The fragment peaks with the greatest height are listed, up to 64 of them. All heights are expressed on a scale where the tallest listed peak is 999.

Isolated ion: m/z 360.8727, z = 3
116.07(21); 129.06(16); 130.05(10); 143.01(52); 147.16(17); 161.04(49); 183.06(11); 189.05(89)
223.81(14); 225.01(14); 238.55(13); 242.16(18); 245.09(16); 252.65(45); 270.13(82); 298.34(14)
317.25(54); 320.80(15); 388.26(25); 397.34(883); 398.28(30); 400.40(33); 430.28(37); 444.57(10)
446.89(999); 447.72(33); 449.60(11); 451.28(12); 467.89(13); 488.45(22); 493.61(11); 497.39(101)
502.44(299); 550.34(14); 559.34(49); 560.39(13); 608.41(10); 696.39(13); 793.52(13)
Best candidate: STVPHEIAVK
Estimated confidence: high
Alternative assignments: none found
Modifications: none | Calculated mass: 1079.5975 Da | Bond coverage: 7 of 9 | From protein: Small ribosomal subunit protein uS5 (rpsE, Q601J7) | Organism: Mesomycoplasma hyopneumoniae | Measured neutral mass: 1079.596 Da
Fragment annotation:
317.25  y_3
430.28  y_4
559.34  y_5
696.39  y_6
397.34  y_7²⁺
446.89  y_8²⁺
497.39  y_9²⁺
189.05  b_2
388.26  y_7-H2O²⁺
488.45  y_9-H2O²⁺
270.13  b_3-H2O
252.65  b_5-H2O²⁺
161.04  a_2
560.39  y_5 M+1

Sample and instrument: The study covers Mesomycoplasma hyopneumoniae 232 and Mycoplasma feriruminatoris. Sample details: strain: 232; material: cells; medium: Hayflick medium without glucose with 0.5% sodium pyruvate; time: 48 h growth. Digestion protease: trypsin. Fragmentation was carried out by CID, with LTQ Orbitrap Velos as the instrument. Fragment tolerance: 0.5 m/z.